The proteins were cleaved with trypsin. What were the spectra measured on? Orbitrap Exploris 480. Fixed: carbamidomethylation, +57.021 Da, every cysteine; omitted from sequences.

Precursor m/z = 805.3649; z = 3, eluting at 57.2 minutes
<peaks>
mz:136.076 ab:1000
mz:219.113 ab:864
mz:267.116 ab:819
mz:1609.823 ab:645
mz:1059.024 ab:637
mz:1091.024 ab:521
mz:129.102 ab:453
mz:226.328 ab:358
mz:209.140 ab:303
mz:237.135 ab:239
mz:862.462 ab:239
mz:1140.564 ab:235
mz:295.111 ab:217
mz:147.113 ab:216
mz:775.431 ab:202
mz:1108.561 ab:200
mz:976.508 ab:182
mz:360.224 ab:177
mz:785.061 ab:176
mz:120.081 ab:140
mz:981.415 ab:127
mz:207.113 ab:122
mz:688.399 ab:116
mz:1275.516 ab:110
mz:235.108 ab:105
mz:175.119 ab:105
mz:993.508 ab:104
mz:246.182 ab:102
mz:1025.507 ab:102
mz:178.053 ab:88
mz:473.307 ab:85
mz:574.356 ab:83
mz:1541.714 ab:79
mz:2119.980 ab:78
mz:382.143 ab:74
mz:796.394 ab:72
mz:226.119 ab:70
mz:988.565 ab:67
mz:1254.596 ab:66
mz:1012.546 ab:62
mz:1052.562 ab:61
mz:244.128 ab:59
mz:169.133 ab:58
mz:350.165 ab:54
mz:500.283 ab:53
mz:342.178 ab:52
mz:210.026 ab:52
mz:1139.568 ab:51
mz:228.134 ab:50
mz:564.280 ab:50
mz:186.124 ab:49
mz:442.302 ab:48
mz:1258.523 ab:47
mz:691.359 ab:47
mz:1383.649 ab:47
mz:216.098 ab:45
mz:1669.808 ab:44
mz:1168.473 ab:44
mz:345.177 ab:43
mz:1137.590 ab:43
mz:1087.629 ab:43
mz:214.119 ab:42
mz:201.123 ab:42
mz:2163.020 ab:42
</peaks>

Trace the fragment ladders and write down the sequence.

A precursor at m/z 805.3649 with charge 3+ means a neutral mass of 2413.073 Da.

We read the y series from the C-terminus, starting from water plus a proton (19.018):
y1 147.113: +128.095 = K
y2 246.182: +99.069 = V
y3 360.224: +114.042 = N
y4 473.307: +113.083 = L/I
y5 574.356: +101.049 = T
y6 688.399: +114.043 = N
y7 775.431: +87.032 = S
y8 862.462: +87.031 = S
y9 976.508: +114.046 = N
y10 1139.568: +163.060 = Y
y11 1254.596: +115.028 = D
y12 1383.649: +129.053 = E
y14 1541.714: +158.065 = a gap that fits A + S, or G + T (order open)
y15 1669.808: +128.094 = K
y? 2119.980: +450.172 = a gap, not read here
Mass difference, last y ion to MH+: 294.10 = a gap that fits F + M(+15.99), or M + Y (order open)

b series, N-terminal end first, starting from the mass of a proton (1.007):
b2 295.111: +294.104 = a gap that fits F + M(+15.99), or M + Y (order open)
b3 382.143: +87.032 = S
b? 1275.516: +893.373 = a gap, not read here

From b 382.143, y 1669.808 and the neutral mass: 363.14 = a gap, not read here

Together the steps give [294.104 Da]S[363.14 Da]K[158.065 Da]EDYNSSNTLNVK, with each open stretch written as its mass. Any L could be I.

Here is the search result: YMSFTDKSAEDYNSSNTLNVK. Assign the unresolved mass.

YM weighs 294.104, for the gap of 294.104.
FTD weighs 363.143, for the gap of 363.14.
SA weighs 158.069, for the gap of 158.065.
Peptide mass: 2413.074 Da (calculated).

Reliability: near certain
Explained peaks: {"120.08": "imm. F", "129.10": "y1-H2O", "136.08": "imm. Y", "147.11": "y1", "246.18": "y2", "267.12": "a2", "295.11": "b2", "345.18": "int TDK", "360.22": "y3", "382.14": "b3", "473.31": "y4", "574.36": "y5", "688.40": "y6", "775.43": "y7", "862.46": "y8", "976.51": "y9", "1139.57": "y10", "1254.60": "y11", "1275.52": "b11", "1383.65": "y12", "1541.71": "y14", "1669.81": "y15", "2119.98": "y19"}